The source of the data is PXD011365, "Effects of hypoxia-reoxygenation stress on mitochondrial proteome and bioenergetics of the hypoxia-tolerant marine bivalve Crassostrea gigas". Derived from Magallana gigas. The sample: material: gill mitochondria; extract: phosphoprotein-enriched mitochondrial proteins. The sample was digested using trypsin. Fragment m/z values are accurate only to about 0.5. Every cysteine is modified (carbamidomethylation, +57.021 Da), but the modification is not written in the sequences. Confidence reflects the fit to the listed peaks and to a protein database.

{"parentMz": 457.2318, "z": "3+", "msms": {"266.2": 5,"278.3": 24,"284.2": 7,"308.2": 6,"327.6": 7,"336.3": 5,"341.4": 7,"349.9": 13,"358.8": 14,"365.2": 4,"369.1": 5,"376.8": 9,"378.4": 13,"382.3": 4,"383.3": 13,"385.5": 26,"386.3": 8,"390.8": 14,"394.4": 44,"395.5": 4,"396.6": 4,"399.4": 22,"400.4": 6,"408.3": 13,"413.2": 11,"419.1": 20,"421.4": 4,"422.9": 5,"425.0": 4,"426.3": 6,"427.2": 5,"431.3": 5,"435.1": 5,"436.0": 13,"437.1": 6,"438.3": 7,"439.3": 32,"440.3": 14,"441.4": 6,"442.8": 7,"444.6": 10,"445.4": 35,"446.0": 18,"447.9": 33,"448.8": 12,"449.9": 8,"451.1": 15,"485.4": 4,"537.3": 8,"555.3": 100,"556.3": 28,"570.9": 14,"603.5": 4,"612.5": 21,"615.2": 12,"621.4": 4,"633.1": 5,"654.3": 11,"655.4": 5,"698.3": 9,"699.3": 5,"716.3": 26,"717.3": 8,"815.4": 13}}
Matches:
* DNNRDTVTAVHK (confidence 99%)
Modified residues: none; Calculated mass: 1368.6746 Da; Precursor mass error: -0.7 ppm; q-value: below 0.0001; Precursor neutral mass: 1368.674 Da
Ions assigned: {"278.3": "y5²⁺", "284.2": "y2", "349.9": "b6-H2O²⁺", "358.8": "b6²⁺", "365.2": "y3-H2O", "378.4": "y7²⁺", "383.3": "y3", "399.4": "b7-H2O²⁺", "408.3": "b7²⁺", "419.1": "y11³⁺", "436.0": "y8²⁺", "537.3": "y5-H2O", "555.3": "y5", "556.3": "y5 isotope", "570.9": "y10²⁺", "612.5": "b11²⁺", "615.2": "b5", "654.3": "y6", "655.4": "y6 isotope", "716.3": "b6", "717.3": "b6 isotope", "815.4": "b7"}